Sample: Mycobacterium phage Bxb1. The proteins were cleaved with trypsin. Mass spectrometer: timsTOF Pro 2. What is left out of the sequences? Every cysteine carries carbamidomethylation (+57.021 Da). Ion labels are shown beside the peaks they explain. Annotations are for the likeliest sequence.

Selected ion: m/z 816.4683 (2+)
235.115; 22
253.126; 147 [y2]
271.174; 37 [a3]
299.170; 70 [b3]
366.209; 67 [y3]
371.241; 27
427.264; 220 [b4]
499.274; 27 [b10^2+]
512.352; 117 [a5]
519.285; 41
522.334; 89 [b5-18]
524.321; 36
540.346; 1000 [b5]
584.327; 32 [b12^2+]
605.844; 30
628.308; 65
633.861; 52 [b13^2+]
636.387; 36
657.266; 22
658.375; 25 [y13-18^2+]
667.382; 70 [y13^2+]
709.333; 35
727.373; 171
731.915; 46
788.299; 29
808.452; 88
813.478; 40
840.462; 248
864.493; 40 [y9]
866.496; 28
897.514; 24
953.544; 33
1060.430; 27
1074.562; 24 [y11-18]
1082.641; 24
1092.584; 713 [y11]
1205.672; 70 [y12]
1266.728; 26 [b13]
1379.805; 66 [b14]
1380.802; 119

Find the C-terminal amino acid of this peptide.
Histidine, symbol H.

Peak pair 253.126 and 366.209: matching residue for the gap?
The gap comes to 113.083. The residue that fits is leucine or isoleucine (L/I), residue mass 113.084.

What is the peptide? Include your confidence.
VAQKIPMGATGIVIPH (99%)

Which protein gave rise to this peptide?
Major capsid protein (14, Q9B0A7), residues 43 to 58.

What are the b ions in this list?
b3, b4, b5, b10, b12, b13 and b14.